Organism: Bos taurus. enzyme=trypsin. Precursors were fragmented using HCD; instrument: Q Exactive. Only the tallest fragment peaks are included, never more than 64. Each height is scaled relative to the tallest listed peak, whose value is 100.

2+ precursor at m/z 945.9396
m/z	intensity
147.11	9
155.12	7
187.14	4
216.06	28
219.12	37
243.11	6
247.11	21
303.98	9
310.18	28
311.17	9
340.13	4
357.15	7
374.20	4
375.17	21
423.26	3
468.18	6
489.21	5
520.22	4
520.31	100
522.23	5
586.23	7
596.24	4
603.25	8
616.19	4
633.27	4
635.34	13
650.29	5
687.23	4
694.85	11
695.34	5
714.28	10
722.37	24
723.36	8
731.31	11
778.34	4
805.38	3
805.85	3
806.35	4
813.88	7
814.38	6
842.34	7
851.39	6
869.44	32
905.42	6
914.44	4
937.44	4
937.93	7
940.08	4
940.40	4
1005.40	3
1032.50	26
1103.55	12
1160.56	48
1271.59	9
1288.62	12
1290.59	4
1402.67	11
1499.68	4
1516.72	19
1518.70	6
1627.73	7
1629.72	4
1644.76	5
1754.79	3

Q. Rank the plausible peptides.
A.
1. M[+15.9949]VQNNQGAYFSDPIYK	almost certain

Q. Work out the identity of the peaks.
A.
147.11 → y1
219.12 → a2
243.11 → int QN
247.11 → b2
310.18 → y2
311.17 → b3-CH4SO
357.15 → b3-H2O
374.20 → int PIY
375.17 → b3
423.26 → y3
489.21 → b4
520.31 → y4
586.23 → b5-NH3
603.25 → b5
635.34 → y5
714.28 → b6-NH3
722.37 → y6
731.31 → b6
813.88 → y14-H2O++
814.38 → y14-NH3++
842.34 → b8-NH3
869.44 → y7
1005.40 → b9-NH3
1032.50 → y8
1103.55 → y9
1160.56 → y10
1271.59 → y11-NH3
1288.62 → y11
1402.67 → y12
1499.68 → y13-NH3
1516.72 → y13
1627.73 → y14-NH3
1644.76 → y14

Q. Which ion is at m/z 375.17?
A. That peak, m/z 375.17, is b3: the first 3 residues (MVQ), charge 1+.